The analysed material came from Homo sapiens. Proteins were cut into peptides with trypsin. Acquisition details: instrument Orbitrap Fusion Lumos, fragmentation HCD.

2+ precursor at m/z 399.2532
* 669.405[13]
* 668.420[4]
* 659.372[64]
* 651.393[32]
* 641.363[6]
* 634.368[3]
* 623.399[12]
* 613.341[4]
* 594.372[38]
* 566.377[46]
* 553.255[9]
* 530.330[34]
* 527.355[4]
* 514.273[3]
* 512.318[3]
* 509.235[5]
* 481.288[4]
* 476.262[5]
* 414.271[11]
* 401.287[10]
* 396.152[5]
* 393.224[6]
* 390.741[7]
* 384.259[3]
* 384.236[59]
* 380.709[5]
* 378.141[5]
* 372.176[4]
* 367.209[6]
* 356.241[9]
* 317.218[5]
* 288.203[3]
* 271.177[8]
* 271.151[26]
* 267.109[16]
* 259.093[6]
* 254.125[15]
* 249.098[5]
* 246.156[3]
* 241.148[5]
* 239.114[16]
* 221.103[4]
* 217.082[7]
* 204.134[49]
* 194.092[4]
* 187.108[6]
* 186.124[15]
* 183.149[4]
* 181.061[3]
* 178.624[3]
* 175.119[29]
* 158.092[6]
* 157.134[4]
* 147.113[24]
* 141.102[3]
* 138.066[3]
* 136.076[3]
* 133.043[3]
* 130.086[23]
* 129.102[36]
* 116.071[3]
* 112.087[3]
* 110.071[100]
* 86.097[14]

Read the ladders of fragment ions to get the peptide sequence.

Neutral mass 796.492 Da (precursor m/z 399.2532, 2+).

With water plus a proton (19.018) as the starting point, the y ladder from the C-terminus reads:
y1 147.113: +128.095 = K
y2 204.134: +57.021 = G
y3 317.218: +113.084 = L/I
y4 414.271: +97.053 = P
y5 527.355: +113.084 = L/I
Whole peptide (MH+) minus the last y ion: 270.14 = a gap (could be N + R, in either order)

Stepping through the b ions from the N-terminus, beginning from a proton (1.007):
b2 271.151: +270.144 = a gap (could be N + R, in either order)
b3 384.236: +113.085 = L/I
b4 481.288: +97.052 = P
b5 594.372: +113.084 = L/I
b6 651.393: +57.021 = G
Spacing between the final b ion and MH+ minus water: 128.10 = K

What the steps support is <gap 270.144>LPLGK; they leave the rest open. Read L as L or I.

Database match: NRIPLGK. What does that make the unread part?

270.144 Da is NR, whose residues add up to 270.144.
Whole peptide: calculated 796.492 Da, measured 796.492.

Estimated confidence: 0.98
Labelled peaks: 147.11 y1, 204.13 y2, 317.22 y3, 414.27 y4, 527.36 y5, 271.15 b2, 384.24 b3, 481.29 b4, 241.15 b4²⁺, 594.37 b5, 651.39 b6, 129.10 y1-H2O, 130.09 y1-NH3, 186.12 y2-H2O, 187.11 y2-NH3, 254.13 b2-NH3, 367.21 b3-NH3, 634.37 b6-NH3, 356.24 a3, 566.38 a5, 623.40 a6, 390.74 parent-NH3²⁺, 86.10 immonium L/I, 112.09 immonium R-NH3